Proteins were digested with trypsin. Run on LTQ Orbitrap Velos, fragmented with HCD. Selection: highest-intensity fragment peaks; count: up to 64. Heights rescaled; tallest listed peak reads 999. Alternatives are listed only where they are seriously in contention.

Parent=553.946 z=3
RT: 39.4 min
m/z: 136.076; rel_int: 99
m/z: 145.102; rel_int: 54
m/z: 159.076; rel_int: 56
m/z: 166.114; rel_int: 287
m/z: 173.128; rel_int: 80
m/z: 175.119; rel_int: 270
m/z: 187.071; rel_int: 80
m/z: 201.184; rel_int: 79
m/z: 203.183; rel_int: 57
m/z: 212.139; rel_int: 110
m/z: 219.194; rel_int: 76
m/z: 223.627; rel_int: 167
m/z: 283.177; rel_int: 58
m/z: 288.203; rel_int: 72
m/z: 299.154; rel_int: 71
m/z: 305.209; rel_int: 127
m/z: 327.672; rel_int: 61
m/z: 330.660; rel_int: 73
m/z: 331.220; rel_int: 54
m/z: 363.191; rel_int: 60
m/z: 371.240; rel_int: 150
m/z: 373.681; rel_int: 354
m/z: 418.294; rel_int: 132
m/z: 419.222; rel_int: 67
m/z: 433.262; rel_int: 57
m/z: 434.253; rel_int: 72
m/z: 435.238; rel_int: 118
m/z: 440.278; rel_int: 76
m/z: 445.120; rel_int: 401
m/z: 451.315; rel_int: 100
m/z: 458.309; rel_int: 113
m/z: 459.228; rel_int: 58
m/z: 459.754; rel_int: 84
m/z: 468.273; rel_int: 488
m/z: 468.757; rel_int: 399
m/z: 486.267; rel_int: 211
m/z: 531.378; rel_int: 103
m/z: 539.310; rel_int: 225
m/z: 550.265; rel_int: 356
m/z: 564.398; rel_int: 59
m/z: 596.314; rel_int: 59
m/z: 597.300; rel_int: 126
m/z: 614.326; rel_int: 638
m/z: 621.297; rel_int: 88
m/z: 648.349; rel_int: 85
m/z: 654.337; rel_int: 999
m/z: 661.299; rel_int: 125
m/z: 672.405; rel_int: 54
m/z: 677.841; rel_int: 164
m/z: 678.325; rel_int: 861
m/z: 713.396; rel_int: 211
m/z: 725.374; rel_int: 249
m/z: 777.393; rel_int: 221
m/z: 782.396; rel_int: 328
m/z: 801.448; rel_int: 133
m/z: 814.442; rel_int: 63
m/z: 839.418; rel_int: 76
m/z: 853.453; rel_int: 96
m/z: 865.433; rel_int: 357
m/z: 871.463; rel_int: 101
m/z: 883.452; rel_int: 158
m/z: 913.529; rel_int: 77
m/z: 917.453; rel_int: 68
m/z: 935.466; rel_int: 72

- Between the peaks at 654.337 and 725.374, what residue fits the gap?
  The gap amounts to 71.037; the matching residue is alanine (A) at residue mass 71.037.

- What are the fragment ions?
  175.119 y1 +R | 288.203 y2 +L | 435.238 y3 +M(ox) | 550.265 y4 +D | 678.325 y5 +Q | 777.393 y6 +V | 935.466 y8 +GT | 468.273 b1 +(itraq8)-Y | 539.310 b2 +A | 654.337 b3 +D | 725.374 b4 +A | 782.396 b5 +G | 883.452 b6 +T | 371.240 y3-CH4SO | 486.267 y4-CH4SO | 614.326 y5-CH4SO | 661.299 y5-NH3 | 330.660 y5-H2O++ | 713.396 y6-CH4SO | 814.442 y7-CH4SO | 871.463 y8-CH4SO | 917.453 y8-H2O | 459.228 y8-H2O++ | 865.433 b6-H2O | 440.278 a1 | 159.076 internal-GT | 187.071 internal-AD | 136.076 imm. Y | 305.209 whole tag

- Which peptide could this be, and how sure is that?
  (itraq8)-YADAGTVQDM(ox)LR, 99%

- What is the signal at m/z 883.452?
  Peak at m/z 883.452, assigned b6: the first 6 residues (YADAGT), charge 1+.

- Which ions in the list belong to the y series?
  y1, y2, y3, y4, y5, y6 and y8.

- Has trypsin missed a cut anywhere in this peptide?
  No.